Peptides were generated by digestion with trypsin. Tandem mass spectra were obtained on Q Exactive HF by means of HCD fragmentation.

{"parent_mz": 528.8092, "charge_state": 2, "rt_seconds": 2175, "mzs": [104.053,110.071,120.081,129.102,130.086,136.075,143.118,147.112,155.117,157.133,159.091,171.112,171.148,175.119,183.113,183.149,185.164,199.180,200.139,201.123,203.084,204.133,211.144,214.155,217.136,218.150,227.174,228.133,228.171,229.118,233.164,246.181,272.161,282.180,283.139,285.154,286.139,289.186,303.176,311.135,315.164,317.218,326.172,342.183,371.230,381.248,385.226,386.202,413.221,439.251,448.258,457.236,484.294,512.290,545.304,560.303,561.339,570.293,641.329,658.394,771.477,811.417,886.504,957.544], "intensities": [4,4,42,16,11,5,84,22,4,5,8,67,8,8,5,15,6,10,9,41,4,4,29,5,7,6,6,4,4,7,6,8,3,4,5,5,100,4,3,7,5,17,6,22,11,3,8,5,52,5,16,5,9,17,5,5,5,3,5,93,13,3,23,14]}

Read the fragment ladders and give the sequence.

A precursor at m/z 528.8092 with charge 2+ means a neutral mass of 1055.604 Da.

For the y series, read from the C-terminus and start from water plus a proton (19.018):
y1 147.112: +128.094 = K
y2 246.181: +99.069 = V
y3 317.218: +71.037 = A
y4 448.258: +131.040 = M
y5 561.339: +113.081 = L/I
y6 658.394: +97.055 = P
y7 771.477: +113.083 = L/I
y8 886.504: +115.027 = D
y9 957.544: +71.040 = A
Gap between the last y ion and the whole peptide (MH+): 99.07 = V

b ions, from the N-terminus, starting at a proton (1.007):
b2 171.112: +170.105 = a gap, perhaps A + V, or G + L/I
b3 286.139: +115.027 = D

Match: VADIPLMAVK, calculated mass 1055.605 Da. Telling L from I takes more than these masses.

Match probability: 99%
Fragment ions: 147.11 y1 | 246.18 y2 | 317.22 y3 | 448.26 y4 | 561.34 y5 | 658.39 y6 | 771.48 y7 | 886.50 y8 | 957.54 y9 | 171.11 b2 | 286.14 b3 | 129.10 y1-H2O | 130.09 y1-NH3 | 228.17 y2-H2O | 143.12 a2 | 183.15 IP-CO internal | 201.12 DI-CO internal | 203.08 MA internal | 211.14 IP internal | 229.12 DI internal | 326.17 DIP internal | 342.18 PLM internal | 413.22 PLMA internal | 439.25 DIPL internal | 512.29 PLMAV internal | 104.05 immonium M